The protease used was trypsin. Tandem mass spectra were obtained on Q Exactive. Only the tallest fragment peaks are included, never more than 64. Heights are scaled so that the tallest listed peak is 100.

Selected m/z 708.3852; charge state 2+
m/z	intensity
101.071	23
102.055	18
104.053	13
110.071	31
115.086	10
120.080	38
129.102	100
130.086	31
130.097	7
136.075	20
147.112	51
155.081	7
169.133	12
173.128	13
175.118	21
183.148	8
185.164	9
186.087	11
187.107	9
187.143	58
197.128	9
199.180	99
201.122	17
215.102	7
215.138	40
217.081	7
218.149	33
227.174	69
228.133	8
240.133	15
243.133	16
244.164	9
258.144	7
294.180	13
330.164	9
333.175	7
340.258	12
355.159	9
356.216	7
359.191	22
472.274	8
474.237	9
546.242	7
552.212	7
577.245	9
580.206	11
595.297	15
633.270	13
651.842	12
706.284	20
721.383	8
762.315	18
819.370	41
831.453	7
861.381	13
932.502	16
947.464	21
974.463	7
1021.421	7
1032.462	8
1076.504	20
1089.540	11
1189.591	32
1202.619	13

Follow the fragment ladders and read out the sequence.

A neutral mass of 1414.756 Da follows from the precursor at m/z 708.3852 with charge 2+.

The y ions, taken from the C-terminus, build up from water plus a proton (19.018):
y1 147.112: +128.094 = K
y2 218.149: +71.037 = A
y3 333.175: +115.026 = D
y5 577.245: +244.070 = tentatively D + E, or M(+15.99) + P, order unknown
y6 706.284: +129.039 = E
y7 819.370: +113.086 = L/I
y8 947.464: +128.094 = K
y9 1076.504: +129.040 = E
y10 1189.591: +113.087 = L/I
From the last y ion to the whole peptide (MH+): 226.17 = a mass that would fit L/I + L/I

From the N-terminus, the b series, with one proton (1.007) as its origin:
b2 227.174: +226.167 = a mass that would fit L/I + L/I
b3 340.258: +113.084 = L/I

Combined: [226.167]LEKLE[244.070]DAK. These steps give only the mass of each gap. Leu and Ile weigh the same, so both are written L.

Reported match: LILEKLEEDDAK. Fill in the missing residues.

LI weighs 226.168, for the gap of 226.167.
ED weighs 244.070, for the gap of 244.070.
Peptide mass: 1414.756 Da (calculated).

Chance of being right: 0.99
Ion assignments: 102.055 immonium E, 129.102 y1-H2O, 130.086 y1-NH3, 147.112 y1, 199.180 a2, 201.122 y2-NH3, 218.149 y2, 227.174 b2, 240.133 int EK-H2O, 243.133 int LE, 258.144 int EK, 333.175 y3, 340.258 b3, 356.216 int ILE, 474.237 y8 2+, 577.245 y5, 595.297 y10 2+, 651.842 y11 2+, 706.284 y6, 819.370 y7, 947.464 y8, 1076.504 y9, 1189.591 y10
Another precursor seems to contribute: TILSSQTVDIPDK/2 at m/z 708.88, with 215.138 b2, 359.191 y3, 472.274 y4, 1089.540 y10, 1202.619 y11